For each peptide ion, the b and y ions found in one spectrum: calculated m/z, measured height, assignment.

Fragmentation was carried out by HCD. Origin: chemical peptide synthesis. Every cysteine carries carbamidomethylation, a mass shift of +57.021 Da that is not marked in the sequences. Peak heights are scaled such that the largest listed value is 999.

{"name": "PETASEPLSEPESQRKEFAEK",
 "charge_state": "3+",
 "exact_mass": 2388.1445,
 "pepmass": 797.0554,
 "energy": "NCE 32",
 "mz_array": [147.1128, 227.1026, 276.1554, 312.1554, 328.1503, 347.1925, 399.1874, 486.2195, 494.2609, 561.7988, 615.2620, 623.3035, 674.8464, 712.3148, 739.3677, 751.3985, 782.8837, 839.4258, 887.9521, 907.4996, 912.4309, 948.4527, 952.4734, 995.9894, 1031.5081, 1041.4735, 1082.0319, 1122.5902, 1146.5531, 1251.6328, 1348.6855, 1477.7281, 1564.7601, 1677.8442, 1774.8970],
 "intensity_array": [59, 585, 43, 9, 279, 66, 87, 52, 95, 24, 104, 32, 222, 11, 47, 24, 155, 60, 999, 23, 9, 12, 107, 278, 183, 12, 383, 41, 139, 13, 312, 38, 69, 17, 41],
 "annotation": ["y1", "b2", "y2", "y5++", "b3", "y3", "b4", "b5", "y4", "y9++", "b6", "y5", "y11++", "b7", "y12++", "y6", "y13++", "y14++", "y15++", "y7", "b9", "b17++", "y16++", "y17++", "y18++", "b10", "y19++", "y9", "y20++", "y10", "y11", "y12", "y13", "y14", "y15"]}

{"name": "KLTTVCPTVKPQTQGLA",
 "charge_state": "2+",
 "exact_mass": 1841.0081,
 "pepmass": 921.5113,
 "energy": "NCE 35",
 "mz_array": [203.1390, 242.1863, 260.1605, 343.2340, 388.2191, 444.2816, 489.2667, 543.3501, 617.3253, 703.3807, 714.3781, 800.4335, 842.4730, 901.4811, 941.5414, 1000.5496, 1042.5891, 1128.6445, 1139.6418, 1299.6726, 1353.7559],
 "intensity_array": [63, 379, 27, 349, 105, 133, 142, 372, 36, 320, 999, 34, 526, 117, 64, 242, 56, 121, 492, 181, 42],
 "annotation": ["y2", "b2", "y3", "b3", "y4", "b4", "y5", "b5", "y6", "b6", "y7", "b7", "y8", "b8", "y9", "b9", "y10", "b10", "y11", "y12", "b12"]}

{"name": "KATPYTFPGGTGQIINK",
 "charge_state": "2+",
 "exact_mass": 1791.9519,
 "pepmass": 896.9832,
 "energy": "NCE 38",
 "mz_array": [147.1128, 200.1394, 261.1557, 301.1870, 374.2398, 487.3239, 492.7773, 561.3031, 662.3508, 672.4039, 773.4516, 809.4192, 830.4730, 887.4945, 984.5472, 1020.5149, 1131.6157, 1178.5841, 1232.6633, 1306.6426, 1419.7267, 1492.7794],
 "intensity_array": [247, 361, 897, 496, 316, 130, 29, 122, 142, 145, 39, 403, 39, 135, 999, 48, 159, 80, 128, 175, 32, 53],
 "annotation": ["y1", "b2", "y2", "b3", "y3", "y4", "y10++", "b5", "b6", "y6", "y7", "b7", "y8", "y9", "y10", "b10", "y11", "b12", "y12", "b13", "b14", "y14"]}